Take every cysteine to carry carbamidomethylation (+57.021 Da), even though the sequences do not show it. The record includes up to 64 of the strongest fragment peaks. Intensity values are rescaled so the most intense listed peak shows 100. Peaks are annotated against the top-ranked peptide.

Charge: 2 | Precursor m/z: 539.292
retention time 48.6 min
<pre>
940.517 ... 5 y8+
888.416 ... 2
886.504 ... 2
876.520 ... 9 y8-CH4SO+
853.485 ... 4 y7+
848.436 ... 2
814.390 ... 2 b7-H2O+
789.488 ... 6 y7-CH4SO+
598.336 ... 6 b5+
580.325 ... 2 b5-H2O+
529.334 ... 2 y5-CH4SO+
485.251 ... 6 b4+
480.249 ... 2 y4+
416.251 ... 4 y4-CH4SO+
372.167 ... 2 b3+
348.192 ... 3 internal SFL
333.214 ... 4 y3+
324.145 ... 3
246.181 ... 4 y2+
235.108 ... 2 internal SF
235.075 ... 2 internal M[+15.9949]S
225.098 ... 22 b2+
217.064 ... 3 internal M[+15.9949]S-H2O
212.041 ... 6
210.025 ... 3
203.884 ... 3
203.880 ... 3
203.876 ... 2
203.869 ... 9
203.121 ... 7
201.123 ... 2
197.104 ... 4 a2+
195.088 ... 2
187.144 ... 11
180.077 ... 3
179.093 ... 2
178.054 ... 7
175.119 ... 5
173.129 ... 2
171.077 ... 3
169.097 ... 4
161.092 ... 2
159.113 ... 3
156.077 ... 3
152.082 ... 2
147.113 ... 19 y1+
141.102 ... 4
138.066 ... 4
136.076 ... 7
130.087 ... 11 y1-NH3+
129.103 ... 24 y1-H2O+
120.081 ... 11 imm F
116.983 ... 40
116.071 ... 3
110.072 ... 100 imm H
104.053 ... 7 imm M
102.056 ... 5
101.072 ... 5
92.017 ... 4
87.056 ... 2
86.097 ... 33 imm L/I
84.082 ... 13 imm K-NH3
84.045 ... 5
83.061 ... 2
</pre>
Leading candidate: HSFLIM[+15.9949]SVK, near certain, 99%
Calculated mass: 1076.5689 Da | Cleavages seen: 8 of 8 | Neutral mass: 1076.569 Da | Stretches of unproven order: none

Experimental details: The digesting enzyme was trypsin. Source instrument: Q Exactive.